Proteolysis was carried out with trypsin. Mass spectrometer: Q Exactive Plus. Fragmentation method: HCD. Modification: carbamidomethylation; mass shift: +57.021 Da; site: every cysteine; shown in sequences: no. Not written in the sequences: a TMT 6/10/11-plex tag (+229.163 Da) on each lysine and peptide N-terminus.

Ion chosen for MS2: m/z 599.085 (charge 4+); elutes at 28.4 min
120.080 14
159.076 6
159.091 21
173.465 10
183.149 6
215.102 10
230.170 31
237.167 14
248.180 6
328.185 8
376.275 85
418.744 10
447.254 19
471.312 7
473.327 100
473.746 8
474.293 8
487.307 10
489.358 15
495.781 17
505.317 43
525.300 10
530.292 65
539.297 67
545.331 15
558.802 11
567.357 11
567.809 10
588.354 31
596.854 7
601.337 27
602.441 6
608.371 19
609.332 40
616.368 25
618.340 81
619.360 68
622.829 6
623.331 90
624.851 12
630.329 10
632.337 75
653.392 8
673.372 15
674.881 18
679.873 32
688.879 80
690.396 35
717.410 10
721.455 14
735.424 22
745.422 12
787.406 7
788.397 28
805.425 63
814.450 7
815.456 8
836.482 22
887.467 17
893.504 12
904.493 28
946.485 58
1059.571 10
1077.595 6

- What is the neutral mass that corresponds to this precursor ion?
  The value is 2392.311 Da, the product of (m/z − 1.00728) and 4.

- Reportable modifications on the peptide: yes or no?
  No, there is none to report.

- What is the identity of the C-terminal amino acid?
  K, that is, lysine.

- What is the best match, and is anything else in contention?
  LQHIDGPSWLIVDANEK, 99%

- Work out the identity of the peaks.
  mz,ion
623.331,b9-18^2+
376.275,y1
688.879,b10^2+
632.337,b9^2+
619.360,y3
539.297,b8^2+
530.292,b8-18^2+
805.425,y5
505.317,y2
690.396,y4
679.873,b10-18^2+
230.170,cleaved tag
788.397,y5-17
904.493,y6
836.482,b5
159.091,imm W
447.254,b6^2+
608.371,b3
887.467,y6-17
495.781,b7^2+
673.372,y4-17
721.455,b4
745.422,b11^2+
893.504,b6
487.307,y2-18
418.744,b5^2+
1059.571,b8-18
215.102,internal-VD
328.185,internal-IVD
471.312,b2
787.406,y5-18
1077.595,b8

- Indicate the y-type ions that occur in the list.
  y1, y2, y3, y4, y5 and y6.